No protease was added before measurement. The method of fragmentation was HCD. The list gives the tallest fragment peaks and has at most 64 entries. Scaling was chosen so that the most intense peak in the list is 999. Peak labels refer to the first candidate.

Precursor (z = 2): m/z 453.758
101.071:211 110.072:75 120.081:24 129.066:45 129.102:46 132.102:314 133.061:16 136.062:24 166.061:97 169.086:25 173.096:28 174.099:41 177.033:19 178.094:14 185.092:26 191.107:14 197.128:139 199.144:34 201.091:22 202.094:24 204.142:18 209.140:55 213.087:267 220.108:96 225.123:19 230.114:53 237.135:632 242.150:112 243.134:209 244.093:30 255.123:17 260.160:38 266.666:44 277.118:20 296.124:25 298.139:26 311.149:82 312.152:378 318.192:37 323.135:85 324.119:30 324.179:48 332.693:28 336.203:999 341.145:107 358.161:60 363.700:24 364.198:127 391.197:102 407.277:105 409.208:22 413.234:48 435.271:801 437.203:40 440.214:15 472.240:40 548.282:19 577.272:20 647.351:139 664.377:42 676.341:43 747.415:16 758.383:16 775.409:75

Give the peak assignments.
101.07 -> imm Q | 110.07 -> imm H | 132.10 -> y1 | 185.09 -> int(PD-28) | 197.13 -> int(VP) | 199.14 -> int(VV) | 209.14 -> a2 | 213.09 -> int(PD) | 237.14 -> b2 | 242.15 -> y2-18 | 243.13 -> y2-17 | 244.09 -> int(DQ) | 260.16 -> y2 | 266.67 -> b5^2+ | 318.19 -> b3-18 | 324.18 -> b6^2+ | 336.20 -> b3 | 341.15 -> int(PDQ) | 358.16 -> y3-17 | 407.28 -> a4 | 435.27 -> b4 | 440.21 -> int(VPDQ) | 472.24 -> y4 | 647.35 -> b6 | 747.42 -> a7 | 758.38 -> b7-17 | 775.41 -> b7

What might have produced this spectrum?
VHVVPDQL
Reliability: very strong, 99%
Alternative assignments: none

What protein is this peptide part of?
Macrophage migration inhibitory factor (Mif, P34884), residues 40 to 47.

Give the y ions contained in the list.
y1, y2 and y4.